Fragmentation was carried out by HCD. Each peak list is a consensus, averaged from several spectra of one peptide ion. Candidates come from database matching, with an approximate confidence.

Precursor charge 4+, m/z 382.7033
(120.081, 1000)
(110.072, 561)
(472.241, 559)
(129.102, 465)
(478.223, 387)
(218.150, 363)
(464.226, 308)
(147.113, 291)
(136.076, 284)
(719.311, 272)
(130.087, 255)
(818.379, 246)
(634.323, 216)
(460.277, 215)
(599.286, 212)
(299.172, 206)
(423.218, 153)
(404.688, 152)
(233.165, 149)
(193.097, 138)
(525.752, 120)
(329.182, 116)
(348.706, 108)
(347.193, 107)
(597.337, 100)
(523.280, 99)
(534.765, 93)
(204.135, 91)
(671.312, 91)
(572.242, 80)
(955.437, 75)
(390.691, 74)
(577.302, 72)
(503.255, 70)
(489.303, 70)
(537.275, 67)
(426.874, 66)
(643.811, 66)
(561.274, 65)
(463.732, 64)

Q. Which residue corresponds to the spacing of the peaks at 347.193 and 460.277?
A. Measured gap 113.084 versus residue mass 113.084: a match to leucine or isoleucine (L/I).

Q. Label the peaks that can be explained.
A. 147.113 y1 | 218.150 y2 | 347.193 y3 | 460.277 y4 | 597.337 y5 | 299.172 y5(2+) | 348.706 y6(2+) | 577.302 y10(2+) | 634.323 y11(2+) | 423.218 y11(3+) | 472.241 y12(3+) | 534.765 b9(2+) | 129.102 y1-18 | 130.087 y1-17 | 329.182 y3-18 | 233.165 a2 | 110.072 H immonium | 120.081 F immonium

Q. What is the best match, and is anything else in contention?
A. IFNDRGEVHIEAK
Certainty: 99%

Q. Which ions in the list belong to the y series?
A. y1, y2, y3, y4, y5, y6, y10, y11 and y12.

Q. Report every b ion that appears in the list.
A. b9.

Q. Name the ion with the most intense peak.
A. m/z 120.081 is F immonium: the immonium ion of phenylalanine.

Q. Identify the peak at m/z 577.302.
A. What appears at m/z 577.302 is y10(2+), namely the last 10 residues (DRGEVHIEAK), charge 2+.